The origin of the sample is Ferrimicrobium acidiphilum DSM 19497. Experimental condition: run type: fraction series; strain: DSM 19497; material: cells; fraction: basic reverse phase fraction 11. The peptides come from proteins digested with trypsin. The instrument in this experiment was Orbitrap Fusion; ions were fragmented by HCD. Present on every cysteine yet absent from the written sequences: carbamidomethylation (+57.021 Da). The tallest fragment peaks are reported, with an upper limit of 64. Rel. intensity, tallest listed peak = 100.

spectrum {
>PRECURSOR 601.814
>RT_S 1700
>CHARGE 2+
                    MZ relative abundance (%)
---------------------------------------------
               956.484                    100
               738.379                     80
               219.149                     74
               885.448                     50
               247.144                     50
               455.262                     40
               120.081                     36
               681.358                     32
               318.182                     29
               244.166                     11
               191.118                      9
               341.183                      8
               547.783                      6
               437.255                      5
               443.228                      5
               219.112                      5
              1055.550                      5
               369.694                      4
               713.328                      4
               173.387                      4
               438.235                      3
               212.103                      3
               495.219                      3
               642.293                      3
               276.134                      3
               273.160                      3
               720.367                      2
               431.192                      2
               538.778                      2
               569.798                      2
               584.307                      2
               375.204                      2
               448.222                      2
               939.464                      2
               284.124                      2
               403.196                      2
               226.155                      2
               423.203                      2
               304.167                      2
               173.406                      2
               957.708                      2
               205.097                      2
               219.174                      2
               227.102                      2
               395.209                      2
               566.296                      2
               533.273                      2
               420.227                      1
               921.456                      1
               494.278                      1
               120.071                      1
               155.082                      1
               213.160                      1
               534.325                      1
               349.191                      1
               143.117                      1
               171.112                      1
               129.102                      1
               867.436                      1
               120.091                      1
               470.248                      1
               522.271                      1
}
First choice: FVAFGPEPNPK
How sure: confident, 99%
Chemical formula: C58H83N13O15
Monoisotopic mass: 1201.6132 Da
Backbone bonds with an ion: 8 of 10
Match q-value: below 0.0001
Peptide ends: one end was not made by the enzyme
Residues the ladder does not order: P8-N9, P10-K11
Matched peaks:
immonium F	120.081
y1-H2O+	129.102
int(VA-CO)	143.117
int(GP)	155.082
int(VA)	171.112
int(AF-CO)	191.118
int(FG)	205.097
int(PN)	212.103
int(AF)	219.112
a2+	219.149
y2-H2O+	226.155
int(PE)	227.102
y2+	244.166
b2+	247.144
int(AFG)	276.134
int(GPE)	284.124
b3+	318.182
y6++	341.183
y7++	369.694
int(VAFG)	375.204
int(FGPE)	431.192
y4-H2O+	437.255
y4-NH3+	438.235
y8++	443.228
y4+	455.262
a5+	494.278
b5+	522.271
y5-H2O+	566.296
y5+	584.307
y6+	681.358
y7-H2O+	720.367
y7+	738.379
y8-H2O+	867.436
y8+	885.448
y9-NH3+	939.464
y9+	956.484
y10+	1055.550